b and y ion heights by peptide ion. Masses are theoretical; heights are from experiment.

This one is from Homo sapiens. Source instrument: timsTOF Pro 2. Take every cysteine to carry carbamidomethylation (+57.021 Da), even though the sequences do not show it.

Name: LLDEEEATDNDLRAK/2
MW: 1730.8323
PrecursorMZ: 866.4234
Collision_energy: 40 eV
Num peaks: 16
342.202 79 b3
471.245 56 b4
487.335 59 y4
600.288 62 b5
716.405 92 y6
729.330 26 b6
800.367 100 b7
831.432 36 y7
932.480 56 y8
1003.517 67 y9
1016.442 31 b9
1132.559 59 y10
1245.512 64 b11
1261.602 54 y11
1390.645 95 y12
1585.734 95 b14

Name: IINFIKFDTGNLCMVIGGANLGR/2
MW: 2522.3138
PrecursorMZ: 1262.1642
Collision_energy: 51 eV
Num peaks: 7
459.267 25 y4
488.287 73 b4
644.347 49 y7
856.500 27 y9
1147.571 30 y11
1263.673 100 b11
1647.794 24 y16

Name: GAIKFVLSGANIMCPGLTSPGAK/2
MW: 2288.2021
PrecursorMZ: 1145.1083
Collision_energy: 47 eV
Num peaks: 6
372.224 100 y4
459.256 21 y5
616.382 21 b6
816.498 23 b8
873.519 60 b9
1673.835 21 y17